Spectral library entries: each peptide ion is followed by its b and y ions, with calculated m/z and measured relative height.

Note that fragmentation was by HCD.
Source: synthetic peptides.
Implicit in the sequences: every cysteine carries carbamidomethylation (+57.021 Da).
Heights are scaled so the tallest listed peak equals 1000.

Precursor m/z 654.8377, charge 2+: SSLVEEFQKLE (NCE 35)
(148.06, 397)(y_1+) (175.07, 390)(b_2+) (261.14, 292)(y_2+) (288.16, 925)(b_3+) (332.69, 20)(y_5++) (389.24, 1000)(y_3+) (516.27, 62)(b_5+) (517.30, 398)(y_4+)
(611.32, 29)(y_10++) (645.31, 121)(b_6+) (664.37, 220)(y_5+) (792.38, 57)(b_7+) (793.41, 183)(y_6+) (920.44, 29)(b_8+) (922.45, 322)(y_7+) (1021.52, 172)(y_8+)
(1134.60, 20)(y_9+)

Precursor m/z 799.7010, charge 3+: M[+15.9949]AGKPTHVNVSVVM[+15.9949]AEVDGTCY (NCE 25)
(182.08, 102)(y_1+) (219.08, 109)(b_2+) (342.11, 1000)(y_2+) (404.20, 45)(b_4+) (419.72, 41)(b_8++) (443.16, 99)(y_3+) (476.74, 89)(b_9++) (500.18, 80)(y_4+)
(526.27, 105)(b_10++) (569.79, 161)(b_11++) (615.21, 144)(y_5+) (619.32, 200)(b_12++) (668.86, 339)(b_13++) (714.28, 108)(y_6+) (742.37, 439)(b_14++) (777.89, 423)(b_15++)
(842.41, 780)(b_16++) (843.32, 37)(y_7+) (891.95, 495)(b_17++) (949.46, 291)(b_18++) (977.97, 159)(b_19++) (1028.50, 270)(b_20++) (1051.54, 72)(b_10+) (1061.39, 32)(y_9+)
(1108.51, 68)(b_21++) (1138.57, 37)(b_11+) (1237.64, 109)(b_12+) (1336.70, 127)(b_13+)

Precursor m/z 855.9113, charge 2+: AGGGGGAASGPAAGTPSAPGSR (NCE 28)
(129.07, 6)(b_2+) (175.12, 43)(y_1+) (186.09, 11)(b_3+) (243.11, 21)(b_4+) (262.15, 15)(y_2+) (300.13, 46)(b_5+) (319.17, 29)(y_3+) (357.15, 130)(b_6+)
(416.23, 848)(y_4+) (428.19, 289)(b_7+) (487.26, 110)(y_5+) (499.23, 302)(b_8+) (534.78, 45)(y_12++) (563.29, 18)(y_13++) (574.29, 37)(y_6+) (586.26, 186)(b_9+)
(606.80, 10)(y_14++) (642.32, 22)(y_15++) (643.28, 156)(b_10+) (671.35, 1000)(y_7+) (677.84, 15)(y_16++) (706.35, 36)(y_17++) (734.86, 30)(y_18++) (740.33, 29)(b_11+)
(763.37, 32)(y_19++) (772.39, 161)(y_8+) (791.88, 71)(y_20++) (811.37, 151)(b_12+) (820.39, 31)(y_21++) (829.42, 691)(y_9+) (882.41, 229)(b_13+) (900.45, 291)(y_10+)
(939.43, 58)(b_14+) (971.49, 45)(y_11+) (1040.48, 231)(b_15+) (1068.54, 594)(y_12+) (1125.56, 669)(y_13+) (1212.60, 715)(y_14+) (1224.56, 13)(b_17+) (1283.63, 367)(y_15+)
(1295.60, 135)(b_18+) (1354.67, 63)(y_16+) (1411.69, 22)(y_17+) (1468.71, 11)(y_18+) (1536.70, 10)(b_21+)

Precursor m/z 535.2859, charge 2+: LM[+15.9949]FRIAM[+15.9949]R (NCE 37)
(175.12, 1000)(y_1+) (261.13, 147)(b_2+) (322.15, 29)(y_2+) (393.19, 91)(y_3+) (405.23, 130)(y_6++) (506.28, 146)(y_4+) (564.30, 81)(b_4+) (677.38, 43)(b_5+)
(748.42, 65)(b_6+) (895.45, 34)(b_7+) (956.48, 42)(y_7+)

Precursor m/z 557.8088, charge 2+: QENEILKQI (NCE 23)
(132.10, 946)(y_1+) (258.11, 413)(b_2+) (260.16, 855)(y_2+) (388.26, 1000)(y_3+) (492.26, 970)(b_8++) (501.34, 804)(y_4+) (614.28, 565)(b_5+) (614.42, 580)(y_5+)
(855.46, 465)(b_7+) (857.51, 510)(y_7+) (983.52, 319)(b_8+)

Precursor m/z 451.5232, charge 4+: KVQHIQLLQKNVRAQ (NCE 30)
(147.08, 369)(y_1+) (218.11, 46)(y_2+) (228.17, 25)(b_2+) (247.15, 53)(b_4++) (294.17, 46)(y_5++) (303.69, 47)(b_5++) (356.23, 44)(b_3+) (358.21, 133)(y_6++)
(367.72, 235)(b_6++) (374.21, 281)(y_3+) (406.26, 22)(b_10+++) (422.24, 45)(y_7++) (424.26, 404)(b_7++) (437.60, 37)(y_11+++) (444.27, 36)(b_11+++) (473.28, 594)(y_4+)
(478.79, 117)(y_8++) (480.80, 182)(b_8++) (483.29, 161)(y_12+++) (493.29, 402)(b_4+) (525.97, 30)(y_13+++) (529.33, 32)(b_13+++) (535.33, 232)(y_9++) (544.83, 65)(b_9++)
(553.01, 32)(b_14+++) (559.00, 285)(y_14+++) (587.33, 1000)(y_5+) (599.36, 190)(y_10++) (606.37, 75)(b_5+) (608.88, 23)(b_10++) (655.90, 135)(y_11++) (715.42, 255)(y_6+)
(715.44, 255)(b_12++) (724.43, 172)(y_12++) (734.43, 62)(b_6+) (843.48, 91)(y_7+) (847.51, 63)(b_7+) (956.56, 41)(y_8+) (960.60, 53)(b_8+) (1069.65, 13)(y_9+)
(1088.66, 17)(b_9+)

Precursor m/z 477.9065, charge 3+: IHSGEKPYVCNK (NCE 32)
(147.11, 214)(y_1+) (251.15, 1000)(b_2+) (261.16, 153)(y_2+) (338.18, 96)(b_3+) (390.69, 523)(y_6++) (421.19, 393)(y_3+) (454.74, 130)(y_7++) (519.26, 31)(y_8++)
(520.25, 343)(y_4+) (524.25, 136)(b_5+) (547.77, 89)(y_9++) (591.28, 871)(y_10++) (659.81, 220)(y_11++) (683.32, 330)(y_5+) (780.37, 924)(y_6+) (908.47, 77)(y_7+)
(1094.53, 37)(y_9+)

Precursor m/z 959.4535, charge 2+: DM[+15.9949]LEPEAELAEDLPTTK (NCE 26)
(147.11, 14)(y_1+) (263.07, 339)(b_2+) (376.15, 269)(b_3+) (446.26, 145)(y_4+) (505.20, 292)(b_4+) (559.34, 64)(y_5+) (674.37, 25)(y_6+) (707.36, 187)(y_13++)
(731.29, 7)(b_6+) (771.88, 12)(y_14++) (802.33, 21)(b_7+) (803.41, 49)(y_7+) (874.45, 74)(y_8+) (931.37, 22)(b_8+) (987.54, 71)(y_9+) (1044.46, 23)(b_9+)
(1115.49, 7)(b_10+) (1116.58, 55)(y_10+) (1187.62, 62)(y_11+) (1316.66, 19)(y_12+) (1359.56, 7)(b_12+) (1413.71, 1000)(y_13+) (1472.65, 18)(b_13+) (1542.75, 70)(y_14+)
(1655.84, 31)(y_15+)

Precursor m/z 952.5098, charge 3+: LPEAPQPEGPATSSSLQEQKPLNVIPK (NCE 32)
(147.11, 125)(y_1+) (211.14, 153)(b_2+) (244.17, 1000)(y_2+) (340.19, 184)(b_3+) (357.25, 95)(y_3+) (411.22, 257)(b_4+) (454.80, 9)(y_8++) (456.32, 16)(y_4+)
(508.28, 30)(b_5+) (570.36, 25)(y_5+) (636.34, 286)(b_6+) (780.50, 174)(y_7+) (790.95, 18)(y_14++) (834.47, 24)(y_15++) (862.43, 80)(b_8+) (884.99, 21)(y_16++)
(908.59, 51)(y_8+) (919.45, 79)(b_9+) (969.04, 39)(y_18++) (997.55, 45)(y_19++) (1036.65, 28)(y_9+) (1062.07, 11)(y_20++) (1087.54, 76)(b_11+) (1110.60, 275)(y_21++)
(1143.58, 12)(b_22++) (1165.69, 64)(y_10+) (1174.63, 11)(y_22++) (1188.59, 31)(b_12+) (1200.61, 26)(b_23++) (1223.15, 113)(y_23++) (1250.14, 20)(b_24++) (1258.67, 19)(y_24++)
(1293.75, 35)(y_11+) (1306.68, 12)(b_25++) (1362.65, 15)(b_14+) (1406.84, 13)(y_12+) (1449.69, 16)(b_15+) (1562.77, 21)(b_16+) (1580.90, 15)(y_14+) (1667.93, 25)(y_15+)
(1690.83, 15)(b_17+) (1768.98, 14)(y_16+) (1937.07, 10)(y_18+) (1947.93, 12)(b_19+)

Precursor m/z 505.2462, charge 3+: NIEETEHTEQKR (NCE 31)
(175.12, 92)(y_1+) (228.13, 93)(b_2+) (331.19, 19)(y_5++) (357.18, 21)(b_3+) (399.71, 70)(y_6++) (431.27, 14)(y_3+) (464.24, 33)(y_7++) (514.76, 137)(y_8++)
(560.32, 29)(y_4+) (579.28, 201)(y_9++) (643.80, 1000)(y_10++) (661.36, 70)(y_5+) (798.42, 48)(y_6+)

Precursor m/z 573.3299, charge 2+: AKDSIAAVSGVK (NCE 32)
(147.11, 229)(y_1+) (200.14, 519)(b_2+) (303.20, 79)(y_3+) (315.17, 228)(b_3+) (390.23, 213)(y_4+) (402.20, 90)(b_4+) (489.30, 95)(y_5+) (515.28, 57)(b_5+)
(537.81, 340)(y_11++) (560.34, 185)(y_6+) (631.38, 597)(y_7+) (657.36, 43)(b_7+) (744.46, 189)(y_8+) (756.43, 45)(b_8+) (831.49, 359)(y_9+) (900.48, 59)(b_10+)
(946.52, 1000)(y_10+)

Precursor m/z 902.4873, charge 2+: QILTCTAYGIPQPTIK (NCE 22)
(147.11, 37)(y_1+) (242.15, 160)(b_2+) (260.20, 15)(y_2+) (355.23, 124)(b_3+) (456.28, 79)(b_4+) (458.30, 279)(y_4+) (586.36, 12)(y_5+) (616.31, 25)(b_5+)
(674.85, 20)(y_12++) (683.41, 1000)(y_6+) (717.36, 34)(b_6+) (725.37, 22)(y_13++) (781.92, 70)(y_14++) (788.40, 91)(b_7+) (796.49, 79)(y_7+) (853.51, 361)(y_8+)
(951.46, 98)(b_8+) (1008.48, 75)(b_9+) (1016.58, 291)(y_9+) (1087.61, 149)(y_10+) (1121.57, 293)(b_10+) (1188.66, 148)(y_11+) (1218.62, 9)(b_11+) (1346.68, 67)(b_12+)
(1348.69, 137)(y_12+) (1449.74, 188)(y_13+) (1562.82, 147)(y_14+) (1657.86, 14)(b_15+)

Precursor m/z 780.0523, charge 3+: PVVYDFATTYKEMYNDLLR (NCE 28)
(175.12, 66)(y_1+) (197.13, 721)(b_2+) (288.20, 17)(y_2+) (296.20, 286)(b_3+) (401.29, 76)(y_3+) (459.26, 31)(b_4+) (574.29, 61)(b_5+) (591.30, 45)(y_9++)
(630.36, 53)(y_5+) (672.83, 37)(y_10++) (707.85, 50)(b_12++) (723.36, 40)(y_11++) (773.88, 87)(y_12++) (792.39, 29)(b_7+) (793.42, 111)(y_6+) (809.40, 68)(y_13++)
(882.93, 184)(y_14++) (893.44, 19)(b_8+) (924.46, 93)(y_7+) (940.45, 243)(y_15++) (1021.98, 601)(y_16++) (1053.50, 151)(y_8+) (1071.51, 1000)(y_17++) (1121.05, 205)(y_18++)
(1181.60, 61)(y_9+) (1344.66, 41)(y_10+) (1445.71, 20)(y_11+) (1546.76, 15)(y_12+)

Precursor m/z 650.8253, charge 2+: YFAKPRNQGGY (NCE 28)
(182.08, 29)(y_1+) (239.10, 15)(y_2+) (296.12, 11)(y_3+) (311.14, 291)(b_2+) (382.18, 129)(b_3+) (396.19, 5)(y_7++) (424.18, 6)(y_4+) (460.24, 100)(y_8++)
(495.76, 191)(y_9++) (503.27, 38)(b_8++) (510.27, 28)(b_4+) (531.78, 32)(b_9++) (560.29, 69)(b_10++) (569.29, 279)(y_10++) (607.32, 5)(b_5+) (694.33, 21)(y_6+)
(763.42, 11)(b_6+) (791.38, 1000)(y_7+) (877.47, 13)(b_7+) (919.47, 162)(y_8+) (990.51, 407)(y_9+) (1005.53, 11)(b_8+) (1062.55, 6)(b_9+) (1119.57, 7)(b_10+)
(1137.58, 30)(y_10+)